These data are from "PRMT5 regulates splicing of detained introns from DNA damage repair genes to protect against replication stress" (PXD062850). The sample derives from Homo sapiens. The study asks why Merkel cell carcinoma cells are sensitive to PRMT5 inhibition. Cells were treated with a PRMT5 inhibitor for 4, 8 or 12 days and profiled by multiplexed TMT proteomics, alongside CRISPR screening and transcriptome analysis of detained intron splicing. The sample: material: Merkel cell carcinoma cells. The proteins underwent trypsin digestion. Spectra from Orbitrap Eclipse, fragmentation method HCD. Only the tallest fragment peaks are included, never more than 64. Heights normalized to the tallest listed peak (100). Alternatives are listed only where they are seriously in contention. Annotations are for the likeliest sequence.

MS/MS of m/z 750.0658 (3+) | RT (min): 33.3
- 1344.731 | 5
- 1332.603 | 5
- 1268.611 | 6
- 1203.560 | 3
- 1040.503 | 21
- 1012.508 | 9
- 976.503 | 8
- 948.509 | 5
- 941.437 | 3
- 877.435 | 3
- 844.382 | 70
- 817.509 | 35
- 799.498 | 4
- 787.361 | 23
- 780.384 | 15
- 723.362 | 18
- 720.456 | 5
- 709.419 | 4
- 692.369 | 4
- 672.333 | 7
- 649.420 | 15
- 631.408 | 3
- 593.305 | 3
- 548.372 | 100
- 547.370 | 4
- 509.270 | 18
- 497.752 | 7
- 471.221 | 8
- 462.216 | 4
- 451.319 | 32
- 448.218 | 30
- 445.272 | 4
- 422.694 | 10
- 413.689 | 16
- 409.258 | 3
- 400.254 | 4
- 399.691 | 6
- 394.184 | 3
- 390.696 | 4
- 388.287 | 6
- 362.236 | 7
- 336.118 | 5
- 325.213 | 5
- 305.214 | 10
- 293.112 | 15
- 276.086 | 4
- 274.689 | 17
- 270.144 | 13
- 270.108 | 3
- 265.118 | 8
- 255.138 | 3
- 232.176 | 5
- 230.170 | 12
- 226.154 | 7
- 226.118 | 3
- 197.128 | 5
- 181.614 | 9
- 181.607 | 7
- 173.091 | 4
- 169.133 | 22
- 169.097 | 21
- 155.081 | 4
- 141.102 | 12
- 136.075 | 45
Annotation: y1 at 451.319, y2 at 548.372, y2^2 at 274.689, y3 at 649.420, y3^2 at 325.213, y4 at 720.456, y5 at 817.509, y5^2 at 409.258, b1 at 362.236, b2 at 509.270, b3 at 672.333, b4 at 787.361, b5 at 844.382, b6 at 941.437, b7 at 1040.503, b8 at 1203.560, b9 at 1332.603, y3-18 at 631.408, y5-18 at 799.498, y5-18^2 at 400.254, b2-64 at 445.272, b4-64 at 723.362, b5-64 at 780.384, b6-64 at 877.435, b7-64 at 976.503, b9-64 at 1268.611, a7 at 1012.508, int. PA-28 at 141.102, int. GP at 155.081, int. PA at 169.097, int. PV-28 at 169.133, int. AT at 173.091, int. PV at 197.128, int. YE-28 at 265.118, int. DGP at 270.108, int. PAT at 270.144, int. YE at 293.112, int. YDG at 336.118, immonium Y at 136.075, intact tag at 305.214
Leading candidate: [+304.2071]-GM[+15.9949]YDGPVYEVPATPK[+304.2071] (prob. 0.99)
Modifications: a TMTpro tag on the N-terminus, oxidation on M2 and a TMTpro tag on K15; Mass error: +0.6 ppm; Intensity explained: 78%; Bond coverage: 14 of 14; Organism: Homo sapiens; Measured neutral mass: 2247.176 Da; Stretches of unproven order: none